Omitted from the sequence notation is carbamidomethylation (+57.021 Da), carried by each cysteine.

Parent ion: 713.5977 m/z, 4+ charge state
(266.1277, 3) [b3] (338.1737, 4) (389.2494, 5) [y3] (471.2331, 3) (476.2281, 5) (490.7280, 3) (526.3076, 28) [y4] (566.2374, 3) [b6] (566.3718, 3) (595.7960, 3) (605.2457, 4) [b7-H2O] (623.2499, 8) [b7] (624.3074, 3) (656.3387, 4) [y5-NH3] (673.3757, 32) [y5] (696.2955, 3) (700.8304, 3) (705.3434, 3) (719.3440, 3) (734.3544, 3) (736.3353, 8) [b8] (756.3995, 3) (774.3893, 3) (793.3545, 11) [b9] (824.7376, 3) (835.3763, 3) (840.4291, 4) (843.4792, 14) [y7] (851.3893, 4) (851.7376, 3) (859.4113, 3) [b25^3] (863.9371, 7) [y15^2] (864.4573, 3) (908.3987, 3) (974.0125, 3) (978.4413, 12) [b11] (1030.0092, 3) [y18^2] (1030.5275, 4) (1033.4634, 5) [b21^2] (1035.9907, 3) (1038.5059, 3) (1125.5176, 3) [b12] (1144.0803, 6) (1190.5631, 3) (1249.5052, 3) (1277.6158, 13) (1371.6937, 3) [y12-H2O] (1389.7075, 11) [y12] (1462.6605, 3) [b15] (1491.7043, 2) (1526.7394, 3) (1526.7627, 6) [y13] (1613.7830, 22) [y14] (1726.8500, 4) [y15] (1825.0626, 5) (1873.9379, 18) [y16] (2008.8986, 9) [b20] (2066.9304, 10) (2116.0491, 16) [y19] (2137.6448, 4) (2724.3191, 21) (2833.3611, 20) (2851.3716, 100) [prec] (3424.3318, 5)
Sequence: GAHN(+0.98)GQGLGNAFLSHISACDGIFHLTR
Conf.: fairly confident
Not ruled out: GAHNGQ(+0.98)GLGNAFLSHISACDGIFHLTR (doubtful)
Chemical formula: C123H187N39O38S; Monoisotopic mass: 2850.3620 Da; Precursor mass error: -0.1 ppm; Intensity explained: 67%; Source protein: Obg-like ATPase 1 (OLA1, Q9NTK5); Organism: Homo sapiens; Stretches of unproven order: G1-H3, N4-Q6, N10-A11, I16-D20, T26-R27

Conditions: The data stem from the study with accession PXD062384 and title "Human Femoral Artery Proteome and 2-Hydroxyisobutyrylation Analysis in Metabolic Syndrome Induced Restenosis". Taxon: Homo sapiens. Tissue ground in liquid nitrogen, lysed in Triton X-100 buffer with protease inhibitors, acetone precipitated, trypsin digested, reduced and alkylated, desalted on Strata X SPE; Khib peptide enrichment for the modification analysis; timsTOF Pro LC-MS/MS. The proteins were cleaved with trypsin. Recorded on timsTOF Pro. Where isotope peaks gave a fragment's charge, it was converted to its singly charged m/z.